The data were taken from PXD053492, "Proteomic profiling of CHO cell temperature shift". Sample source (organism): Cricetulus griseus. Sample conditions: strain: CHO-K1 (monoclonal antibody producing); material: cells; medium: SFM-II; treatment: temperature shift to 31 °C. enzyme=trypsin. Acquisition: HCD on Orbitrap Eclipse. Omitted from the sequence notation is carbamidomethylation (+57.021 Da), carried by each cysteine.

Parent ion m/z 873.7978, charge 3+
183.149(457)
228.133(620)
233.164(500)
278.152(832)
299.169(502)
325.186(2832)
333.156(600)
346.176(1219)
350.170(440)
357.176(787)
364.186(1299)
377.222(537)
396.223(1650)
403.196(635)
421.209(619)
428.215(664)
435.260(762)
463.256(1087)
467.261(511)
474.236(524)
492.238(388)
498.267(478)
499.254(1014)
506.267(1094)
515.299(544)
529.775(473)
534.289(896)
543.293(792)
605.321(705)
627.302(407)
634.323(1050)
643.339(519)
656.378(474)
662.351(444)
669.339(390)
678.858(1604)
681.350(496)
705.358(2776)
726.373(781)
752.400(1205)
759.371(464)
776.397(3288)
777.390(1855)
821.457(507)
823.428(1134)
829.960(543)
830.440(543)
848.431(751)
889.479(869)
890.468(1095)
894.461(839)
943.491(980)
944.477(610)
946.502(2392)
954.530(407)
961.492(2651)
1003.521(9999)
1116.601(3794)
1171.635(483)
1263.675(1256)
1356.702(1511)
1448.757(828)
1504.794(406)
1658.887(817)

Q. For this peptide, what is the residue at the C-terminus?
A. Lysine [K].

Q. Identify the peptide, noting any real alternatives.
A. LSYVAAGDLAPINAFIGGLAAQEVMK
Reliability: 0.99
Other candidates: n/a

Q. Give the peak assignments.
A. {"278.152": "y2", "377.222": "y3", "506.267": "y4", "634.323": "y5", "705.358": "y6", "776.397": "y7", "889.479": "y8", "946.502": "y9", "1003.521": "y10", "1116.601": "y11", "1263.675": "y12", "1448.757": "y14", "1658.887": "y16", "829.960": "y16^2+", "364.186": "b3", "463.256": "b4", "534.289": "b5", "605.321": "b6", "662.351": "b7", "890.468": "b9", "961.492": "b10", "1171.635": "b12", "1356.702": "b14", "346.176": "b3-18", "759.371": "b8-18", "943.491": "b10-18", "435.260": "a4", "228.133": "int. IN", "299.169": "int. INA", "325.186": "int. PIN", "333.156": "int. NAF", "350.170": "int. SYV", "357.176": "int. QEV", "396.223": "int. APIN", "421.209": "int. SYVA", "428.215": "int. AQEV", "543.293": "int. PINAF", "656.378": "int. PINAFI"}

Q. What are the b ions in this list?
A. b3, b4, b5, b6, b7, b9, b10, b12 and b14.

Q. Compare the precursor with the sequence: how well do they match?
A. The mass error is -2.4 ppm, as the calculated m/z is 873.7999.

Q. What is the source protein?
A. Ubiquitin-like modifier-activating enzyme 1 (Uba1, G3IBG3), residues 386 to 411.